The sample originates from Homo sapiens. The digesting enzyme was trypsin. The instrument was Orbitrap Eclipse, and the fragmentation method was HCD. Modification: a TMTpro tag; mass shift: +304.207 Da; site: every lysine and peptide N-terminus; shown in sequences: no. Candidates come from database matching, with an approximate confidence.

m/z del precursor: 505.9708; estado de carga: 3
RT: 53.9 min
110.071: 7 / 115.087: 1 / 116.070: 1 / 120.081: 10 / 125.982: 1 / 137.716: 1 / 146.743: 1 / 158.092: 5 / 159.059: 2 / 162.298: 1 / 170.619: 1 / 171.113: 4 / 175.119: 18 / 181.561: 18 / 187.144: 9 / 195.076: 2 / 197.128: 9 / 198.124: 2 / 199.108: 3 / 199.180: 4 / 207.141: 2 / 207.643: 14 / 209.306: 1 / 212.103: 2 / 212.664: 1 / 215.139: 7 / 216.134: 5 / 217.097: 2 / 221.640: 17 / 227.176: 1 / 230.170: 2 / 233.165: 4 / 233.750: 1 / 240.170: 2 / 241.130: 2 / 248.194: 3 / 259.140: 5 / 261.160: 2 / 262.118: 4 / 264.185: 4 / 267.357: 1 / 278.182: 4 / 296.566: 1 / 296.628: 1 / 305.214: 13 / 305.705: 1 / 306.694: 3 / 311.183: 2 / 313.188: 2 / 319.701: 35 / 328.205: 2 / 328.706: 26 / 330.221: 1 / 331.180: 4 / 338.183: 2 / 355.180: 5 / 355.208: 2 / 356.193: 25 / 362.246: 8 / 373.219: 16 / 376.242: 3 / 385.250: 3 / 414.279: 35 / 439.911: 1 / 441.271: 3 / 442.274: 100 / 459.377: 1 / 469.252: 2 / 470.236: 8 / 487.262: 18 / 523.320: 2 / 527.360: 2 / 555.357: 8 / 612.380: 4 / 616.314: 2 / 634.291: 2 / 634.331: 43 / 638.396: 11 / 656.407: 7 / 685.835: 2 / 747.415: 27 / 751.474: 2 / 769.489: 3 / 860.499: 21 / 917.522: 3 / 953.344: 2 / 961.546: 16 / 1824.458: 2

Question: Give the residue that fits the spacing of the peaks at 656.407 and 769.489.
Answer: Delta = 113.082; match: leucine or isoleucine (L/I) (residue mass 113.084).

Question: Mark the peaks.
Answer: 175.12 y1+ +R | 373.22 y3+ +PT | 487.26 y4+ +N | 634.33 y5+ +F | 747.42 y6+ +I | 860.50 y7+ +L | 961.55 y8+ +T | 442.27 b1+ +H | 221.64 b1++ | 555.36 b2+ +I | 278.18 b2++ | 656.41 b3+ +T | 328.71 b3++ | 769.49 b4+ +L | 385.25 b4++ | 158.09 y1-NH3+ | 259.14 y2-NH3+ | 355.21 y3-H2O+ | 356.19 y3-NH3+ | 469.25 y4-H2O+ | 470.24 y4-NH3+ | 638.40 b3-H2O+ | 319.70 b3-H2O++ | 751.47 b4-H2O+ | 376.24 b4-H2O++ | 414.28 a1+ | 527.36 a2+ | 171.11 internal PT-CO | 187.14 internal IT-CO | 197.13 internal IT-H2O | 199.11 internal PT | 199.18 internal LI-CO | 212.10 internal NP | 215.14 internal IT | 227.18 internal LI | 233.17 internal IF-CO | 261.16 internal IF | 262.12 internal FN | 110.07 imm(H) | 120.08 imm(F) | 305.21 tag ion

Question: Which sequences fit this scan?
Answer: HITLIFNPTR
Confidence: very high
Next best: none

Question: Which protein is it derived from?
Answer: BOS complex subunit NOMO1 (NOMO1, Q15155), residues 1140 to 1149; number of other genes with the same peptide: 2.

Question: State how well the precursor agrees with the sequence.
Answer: The expected m/z is 505.9704, making the error +0.8 ppm.